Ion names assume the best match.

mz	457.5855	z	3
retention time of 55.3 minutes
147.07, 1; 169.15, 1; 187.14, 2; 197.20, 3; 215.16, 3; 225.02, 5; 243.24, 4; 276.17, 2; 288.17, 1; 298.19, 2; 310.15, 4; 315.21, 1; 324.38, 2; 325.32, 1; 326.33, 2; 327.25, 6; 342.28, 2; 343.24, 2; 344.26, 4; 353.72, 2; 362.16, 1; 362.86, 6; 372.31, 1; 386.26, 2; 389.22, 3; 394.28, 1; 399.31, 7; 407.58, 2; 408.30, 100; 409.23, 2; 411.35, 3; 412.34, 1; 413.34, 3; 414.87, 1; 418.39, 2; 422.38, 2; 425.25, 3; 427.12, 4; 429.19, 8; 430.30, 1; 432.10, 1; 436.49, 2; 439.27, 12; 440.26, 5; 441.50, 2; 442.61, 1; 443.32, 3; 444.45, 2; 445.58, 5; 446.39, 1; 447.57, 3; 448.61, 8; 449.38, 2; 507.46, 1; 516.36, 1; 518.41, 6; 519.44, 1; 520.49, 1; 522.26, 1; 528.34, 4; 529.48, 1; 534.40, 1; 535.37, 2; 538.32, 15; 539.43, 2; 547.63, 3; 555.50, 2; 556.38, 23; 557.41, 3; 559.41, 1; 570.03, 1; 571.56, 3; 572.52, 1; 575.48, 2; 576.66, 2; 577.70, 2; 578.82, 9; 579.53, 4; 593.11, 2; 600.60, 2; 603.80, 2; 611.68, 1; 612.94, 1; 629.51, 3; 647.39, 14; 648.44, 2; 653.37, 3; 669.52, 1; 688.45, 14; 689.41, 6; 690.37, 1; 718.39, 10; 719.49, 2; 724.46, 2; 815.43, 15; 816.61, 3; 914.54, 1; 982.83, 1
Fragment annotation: 389.22 y3 +LEK, 518.41 y4 +E, 647.39 y5 +E, 718.39 y6 +A, 815.43 y7 +P, 408.30 y7++, 578.82 y10++ +IEV, 215.16 b2 +LT, 556.38 b5 +IEV, 653.37 b6 +P, 327.25 b6++, 362.86 b7++ +A, 197.20 b2-H2O, 439.27 b4-H2O, 538.32 b5-H2O, 528.34 a5, 519.44 y4 iso1, 539.43 b5-H2O iso1, 557.41 b5 iso1, 648.44 y5 iso1, 719.49 y6 iso1, 816.61 y7 iso1
Putative peptide: LTIEVPAEELEK - very strong
Chemical formula: C61H103N13O22; Calculated mass: 1369.7341 Da; Error: +0.4 ppm; Intensity explained: 57%; Cleavages seen: 6 of 11; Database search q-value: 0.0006; Protein match: Trigger factor (tig, A0A1M6FL79); Protein's organism: Butyrivibrio fibrisolvens; Observed mass: 1369.735 Da

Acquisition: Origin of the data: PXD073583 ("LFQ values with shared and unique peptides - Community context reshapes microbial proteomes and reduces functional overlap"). Recorded for this sample: medium: YCFA medium. Proteolysis was carried out with trypsin. Method used for fragmentation: CID. Fragment masses are of low resolution, good to about 0.5 m/z.